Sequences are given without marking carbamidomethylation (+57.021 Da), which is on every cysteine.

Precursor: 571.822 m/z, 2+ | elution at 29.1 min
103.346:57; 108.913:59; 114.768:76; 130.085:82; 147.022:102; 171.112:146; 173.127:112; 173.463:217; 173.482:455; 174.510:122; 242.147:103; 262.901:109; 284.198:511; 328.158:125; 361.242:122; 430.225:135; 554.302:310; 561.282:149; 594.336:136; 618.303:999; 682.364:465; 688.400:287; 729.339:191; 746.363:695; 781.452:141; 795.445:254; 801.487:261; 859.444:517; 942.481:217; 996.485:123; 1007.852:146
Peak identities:
y5 561.282
y6 618.303
y7 746.363
y8 859.444
y8²⁺ 430.225
b2 171.112
b3 284.198
y6-CH4SO 554.302
y7-CH4SO 682.364
y7-NH3 729.339
y8-CH4SO 795.445
Top hit: VAILQGPM[Oxidation]AAR (0.99)
Modified residues: oxidation on M8
Formula: C49H87N15O14S
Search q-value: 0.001
Precursor neutral mass: 1141.629 Da
Order taken from the database: V1-A2, P7-R11

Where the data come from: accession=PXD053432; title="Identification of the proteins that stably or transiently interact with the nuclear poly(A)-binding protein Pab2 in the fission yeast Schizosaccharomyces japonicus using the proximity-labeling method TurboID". This one is from Schizosaccharomyces japonicus. Sample details: material: vegetative cells; genotype: parental strain (untagged); treatment: no bait (parental control); extract: streptavidin enrichment of biotinylated proteins. Protein cleavage by trypsin. For these measurements the instrument was Orbitrap Fusion and fragmentation was done by HCD.